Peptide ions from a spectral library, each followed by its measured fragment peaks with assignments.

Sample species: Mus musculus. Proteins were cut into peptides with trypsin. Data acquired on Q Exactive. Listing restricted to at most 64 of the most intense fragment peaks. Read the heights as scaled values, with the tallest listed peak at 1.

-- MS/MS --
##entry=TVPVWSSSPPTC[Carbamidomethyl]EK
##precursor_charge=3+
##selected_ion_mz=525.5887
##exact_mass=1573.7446
# mass/charge  norm. int.  label
101.071  0.13
116.017  0.05
120.081  0.06
127.087  0.03
128.107  0.10
129.102  0.11  y1-H2O
130.065  0.12
130.086  0.05  y1-NH3
132.065  0.03
132.081  0.04
133.043  0.06  immonium C(cam)
136.076  0.03
147.113  0.06  y1
157.097  0.06  SP-CO internal
159.092  0.36  immonium W
161.038  0.06
169.133  0.48  VP-CO internal
171.113  0.03
171.149  0.14
173.128  1.00  a2
175.119  0.09
185.092  0.05  SP internal
197.128  0.25  VP internal
199.144  0.06
201.123  0.16  b2
249.123  0.03
258.144  0.03  y2-H2O
259.021  0.04
262.086  0.03  TC[Carbamidomethyl] internal
274.118  0.06  WS internal
276.047  0.07
290.080  0.03  C[Carbamidomethyl]E internal
300.065  0.04
304.042  0.06
304.162  0.04
307.143  0.06
317.646  0.06  y5^2+
325.129  0.03
341.128  0.04
343.140  0.03
366.173  0.19  y6^2+
383.207  0.07  PVW internal
403.230  0.09
436.186  0.12  y3
470.239  0.07  PVWS internal
516.313  0.06
521.250  0.04
537.233  0.08  y4
547.217  0.04
585.233  0.05  PPTC[Carbamidomethyl]E internal
603.245  0.06
603.346  0.04
604.311  0.10
616.275  0.03  y5-H2O
634.286  0.41  y5
660.367  0.06
713.327  0.05  y6-H2O
731.338  0.35  y6
747.397  0.08
818.370  0.04  y7
852.425  0.04
905.398  0.03  y8
992.429  0.04  y9
1178.515  0.04  y10
Conf.: firm

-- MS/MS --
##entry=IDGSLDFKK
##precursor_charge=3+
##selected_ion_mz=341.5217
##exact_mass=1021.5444
# mass/charge  norm. int.  label
101.108  0.02  immonium K
103.055  0.02
117.066  0.06
120.081  0.45  immonium F
126.091  0.01
127.050  0.10
128.107  0.01
129.102  1.00  y1-H2O
130.086  0.16  y1-NH3
143.118  0.03
145.061  0.24
147.113  0.19  y1
155.118  0.04
171.112  0.01
173.056  0.20
173.128  0.23
179.045  0.01
183.113  0.07
196.071  0.06
201.123  0.13  a2
211.641  0.05  y3^2+
212.139  0.03
214.082  0.06
215.066  0.02
224.066  0.01
225.050  0.01
229.118  0.09  b2
231.149  0.02
232.092  0.06
235.107  0.06
240.134  0.04
242.077  0.08  DGS-H2O internal
248.160  0.05
257.197  0.05  y2-H2O
258.181  0.03  y2-NH3
260.087  0.09  DGS internal
263.103  0.02
268.129  0.01  b3-H2O
275.207  0.17  y2
276.170  0.17
285.278  0.01
286.139  0.02  b3
286.155  0.01
294.181  0.04
309.155  0.02
316.150  0.08  SLD internal
325.696  0.03  y5^2+
327.165  0.02
345.213  0.01
355.160  0.03  b4-H2O
369.212  0.03  y6^2+
373.190  0.02
391.197  0.02  DFK internal
397.723  0.02  y7^2+
409.208  0.01
422.275  0.16  y3
470.188  0.01
519.291  0.02  y4-H2O
520.277  0.01  y4-NH3
533.293  0.02
537.302  0.20  y4
650.386  0.10  y5
737.416  0.04  y6
794.442  0.02  y7
Conf.: firm